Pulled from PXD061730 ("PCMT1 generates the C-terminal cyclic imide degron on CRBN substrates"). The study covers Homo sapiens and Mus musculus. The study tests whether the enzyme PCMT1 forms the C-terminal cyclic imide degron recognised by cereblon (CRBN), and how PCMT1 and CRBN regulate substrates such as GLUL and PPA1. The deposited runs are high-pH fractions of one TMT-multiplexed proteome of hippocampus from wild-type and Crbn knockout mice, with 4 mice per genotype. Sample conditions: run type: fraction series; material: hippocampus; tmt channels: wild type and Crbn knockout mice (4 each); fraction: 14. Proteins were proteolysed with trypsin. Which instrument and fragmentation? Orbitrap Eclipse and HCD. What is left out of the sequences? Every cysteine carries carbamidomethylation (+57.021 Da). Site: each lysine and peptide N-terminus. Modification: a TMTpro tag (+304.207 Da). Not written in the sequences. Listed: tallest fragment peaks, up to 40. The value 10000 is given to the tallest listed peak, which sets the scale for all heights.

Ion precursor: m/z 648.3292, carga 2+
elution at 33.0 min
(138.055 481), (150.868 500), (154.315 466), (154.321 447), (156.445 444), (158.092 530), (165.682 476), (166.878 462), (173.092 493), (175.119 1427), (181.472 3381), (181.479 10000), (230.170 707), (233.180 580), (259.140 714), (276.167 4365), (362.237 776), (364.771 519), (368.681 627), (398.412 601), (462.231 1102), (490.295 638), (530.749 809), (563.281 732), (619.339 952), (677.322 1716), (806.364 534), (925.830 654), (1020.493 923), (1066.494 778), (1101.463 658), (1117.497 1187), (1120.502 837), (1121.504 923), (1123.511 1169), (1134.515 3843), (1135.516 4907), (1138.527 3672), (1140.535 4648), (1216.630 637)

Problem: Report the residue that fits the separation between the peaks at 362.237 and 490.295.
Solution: A residue mass of 128.059, that of glutamine (Q), matches the observed gap of 128.058.

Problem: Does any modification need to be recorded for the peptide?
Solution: No reportable modification.

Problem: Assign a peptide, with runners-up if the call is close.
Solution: GQENTGETR (high, 99%)

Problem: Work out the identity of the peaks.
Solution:
y1-NH3 158.09
y1 175.12
y2-NH3 259.14
y2 276.17
b1 362.24
y4 462.23
b2 490.30
y5 563.28
b3 619.34
y6 677.32
y7 806.36
b7 1020.49

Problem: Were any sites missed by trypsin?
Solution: No.

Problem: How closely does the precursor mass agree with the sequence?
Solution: That is an error of 0.0 ppm, since the calculated m/z is 648.3292.